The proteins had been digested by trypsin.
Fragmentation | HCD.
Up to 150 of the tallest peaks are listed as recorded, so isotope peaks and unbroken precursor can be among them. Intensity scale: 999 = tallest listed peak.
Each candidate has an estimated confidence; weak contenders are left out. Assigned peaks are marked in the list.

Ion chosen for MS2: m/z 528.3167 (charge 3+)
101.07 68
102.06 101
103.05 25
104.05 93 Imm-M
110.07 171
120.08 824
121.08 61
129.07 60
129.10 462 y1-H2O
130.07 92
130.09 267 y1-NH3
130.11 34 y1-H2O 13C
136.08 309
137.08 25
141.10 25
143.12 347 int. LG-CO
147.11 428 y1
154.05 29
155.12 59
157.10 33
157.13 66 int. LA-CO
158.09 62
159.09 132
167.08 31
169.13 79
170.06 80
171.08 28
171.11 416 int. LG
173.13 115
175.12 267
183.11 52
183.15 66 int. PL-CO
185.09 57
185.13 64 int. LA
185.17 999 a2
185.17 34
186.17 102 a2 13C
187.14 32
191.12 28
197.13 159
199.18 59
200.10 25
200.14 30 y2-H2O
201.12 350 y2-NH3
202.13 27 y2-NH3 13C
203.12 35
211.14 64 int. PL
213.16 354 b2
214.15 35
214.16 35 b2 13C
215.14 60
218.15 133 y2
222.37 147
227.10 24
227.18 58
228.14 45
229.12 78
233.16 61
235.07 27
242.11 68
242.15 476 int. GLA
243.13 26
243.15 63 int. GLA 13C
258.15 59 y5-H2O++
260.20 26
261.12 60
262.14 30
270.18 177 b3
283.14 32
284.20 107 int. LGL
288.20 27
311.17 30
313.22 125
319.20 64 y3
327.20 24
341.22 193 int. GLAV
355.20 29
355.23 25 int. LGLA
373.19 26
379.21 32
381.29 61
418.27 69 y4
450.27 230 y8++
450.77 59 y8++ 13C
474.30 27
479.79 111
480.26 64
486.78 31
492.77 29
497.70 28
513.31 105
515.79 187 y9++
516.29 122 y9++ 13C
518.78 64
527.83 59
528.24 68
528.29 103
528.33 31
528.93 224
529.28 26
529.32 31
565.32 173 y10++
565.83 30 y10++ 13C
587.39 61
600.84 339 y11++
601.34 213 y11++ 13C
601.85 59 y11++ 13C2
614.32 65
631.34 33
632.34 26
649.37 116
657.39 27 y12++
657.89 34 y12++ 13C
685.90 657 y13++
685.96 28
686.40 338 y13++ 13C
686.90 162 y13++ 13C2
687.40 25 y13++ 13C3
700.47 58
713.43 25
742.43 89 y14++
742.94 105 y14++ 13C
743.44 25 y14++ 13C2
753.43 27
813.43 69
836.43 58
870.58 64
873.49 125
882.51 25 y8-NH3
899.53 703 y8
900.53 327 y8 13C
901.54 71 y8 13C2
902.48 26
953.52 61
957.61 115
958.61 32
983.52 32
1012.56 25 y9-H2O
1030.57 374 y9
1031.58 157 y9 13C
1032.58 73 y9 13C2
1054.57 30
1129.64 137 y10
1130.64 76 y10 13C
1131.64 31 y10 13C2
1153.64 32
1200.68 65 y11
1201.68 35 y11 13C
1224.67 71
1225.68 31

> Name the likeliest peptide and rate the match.
  VLGLAVMPLRDVTAK 0.99

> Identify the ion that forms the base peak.
m/z 185.17 is due to a2, that is, the first 2 residues (VL), charge 1+, minus CO.

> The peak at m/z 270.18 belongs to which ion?
You are looking at b3 at m/z 270.18, which corresponds to the first 3 residues (VLG), charge 1+.

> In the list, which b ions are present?
b2 and b3.